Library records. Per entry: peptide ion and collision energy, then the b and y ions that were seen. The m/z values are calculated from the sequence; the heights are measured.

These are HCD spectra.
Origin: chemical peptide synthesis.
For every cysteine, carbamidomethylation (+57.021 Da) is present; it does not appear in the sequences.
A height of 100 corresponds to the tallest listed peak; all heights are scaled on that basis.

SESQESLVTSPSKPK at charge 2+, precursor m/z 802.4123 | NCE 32
147.113 9 y1
217.082 56 b2
244.166 56 y2
304.114 12 b3
372.261 10 y3
432.173 19 b4
459.293 6 y4
556.345 64 y5
561.215 18 b5
643.377 46 y6
648.247 10 b6
650.859 7 y12²⁺
694.375 40 y13²⁺
744.425 100 y7
761.331 10 b7
843.493 90 y8
860.400 7 b8
956.578 35 y9
1043.609 91 y10
1172.652 65 y11
1300.711 8 y12
1387.743 18 y13

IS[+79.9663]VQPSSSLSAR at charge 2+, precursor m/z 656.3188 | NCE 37
175.119 5 y1
246.156 1 y2
281.090 1 b2
333.188 3 y3
402.714 5 y8²⁺
446.272 2 y4
533.304 3 y5
620.336 5 y6
707.368 9 y7
804.421 100 y8
932.480 10 y9
1031.548 2 y10

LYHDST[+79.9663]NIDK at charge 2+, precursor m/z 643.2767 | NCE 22
147.113 8 y1
262.140 10 y2
277.155 5 b2
375.224 2 y3
414.214 16 b3
489.267 6 y4
505.203 100 y8²⁺
529.241 6 b4
586.735 19 y9²⁺
616.273 3 b5
757.313 5 y6
797.287 2 b6
872.340 17 y7
1009.399 16 y8
1024.414 9 b8
1139.441 8 b9

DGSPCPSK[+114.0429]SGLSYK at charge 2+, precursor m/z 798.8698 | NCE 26
147.113 2 y1
173.056 1 b2
260.088 4 b3
310.176 2 y2
397.208 5 y3
517.171 6 b5
540.788 3 y9²⁺
567.314 3 y5
620.803 3 y10²⁺
654.346 6 y6
669.330 100 y11²⁺
712.846 11 y12²⁺
741.356 6 y13²⁺
896.484 2 y7
943.394 2 b8
983.516 2 y8
1080.568 35 y9
1200.531 2 b11
1240.599 5 y10
1337.652 7 y11

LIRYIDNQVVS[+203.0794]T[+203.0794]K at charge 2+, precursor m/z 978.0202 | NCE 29
147.113 13 y1
383.277 12 b3
508.780 11 b8²⁺
558.314 5 b9²⁺
774.451 100 b6
1016.552 13 b8
1115.621 25 b9
1214.689 46 b10

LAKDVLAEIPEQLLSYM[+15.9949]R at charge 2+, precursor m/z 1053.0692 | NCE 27
175.119 2 y1
313.223 3 b3
322.154 1 y2
428.250 15 b4
485.218 3 y3
527.319 30 b5
572.250 10 y4
640.403 24 b6
685.334 4 y5
711.440 19 b7
798.418 4 y6
840.483 31 b8
926.476 3 y7
953.567 61 b9
961.009 7 y16²⁺
996.527 2 y17²⁺
1055.519 2 y8
1152.572 100 y9
1265.656 23 y10
1307.721 1 b12
1394.698 23 y11
1420.805 1 b13
1465.736 28 y12
1533.889 4 b14
1578.820 17 y13
1677.888 3 y14
1792.915 4 y15

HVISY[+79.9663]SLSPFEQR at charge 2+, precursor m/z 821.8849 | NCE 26
175.119 9 y1
237.135 100 b2
303.178 18 y2
350.219 29 b3
437.251 8 b4
676.341 45 y5
680.280 4 b5
763.373 21 y6
767.312 3 b6
876.457 4 y7
880.396 10 b7
963.489 16 y8
967.428 21 b8
1206.519 9 y9
1293.551 42 y10
1406.635 92 y11
1505.704 3 y12

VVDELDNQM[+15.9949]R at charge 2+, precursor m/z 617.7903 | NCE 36
175.119 36 y1
199.144 86 b2
314.171 64 b3
322.154 18 y2
396.687 7 y6²⁺
443.214 14 b4
450.213 11 y3
564.256 57 y4
679.283 71 y5
792.367 39 y6
921.409 32 y7
1036.436 100 y8
1135.505 14 y9

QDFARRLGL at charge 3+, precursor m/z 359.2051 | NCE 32
132.102 22 y1
189.123 16 y2
302.207 2 y3
307.708 10 y5²⁺
343.227 63 y6²⁺
416.761 100 y7²⁺
458.309 16 y4
472.757 4 b8²⁺
474.275 52 y8²⁺
618.299 7 b5

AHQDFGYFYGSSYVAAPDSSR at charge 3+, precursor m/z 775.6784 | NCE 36
175.119 19 y1
209.103 18 b2
262.151 5 y2
281.135 10 y5²⁺
316.654 2 y6²⁺
337.162 9 b3
349.183 54 y3
410.175 3 b7²⁺
452.189 10 b4
464.210 9 y4
483.709 4 b8²⁺
561.263 63 y5
565.241 3 b9²⁺
599.257 8 b5
632.300 46 y6
656.279 18 b6
703.337 100 y7
802.405 48 y8
819.342 42 b7
965.469 17 y9
966.410 43 b8
1052.501 7 y10
1129.474 8 b9
1139.533 4 y11
1186.495 4 b10
1196.554 10 y12
1359.618 2 y13
1360.559 4 b12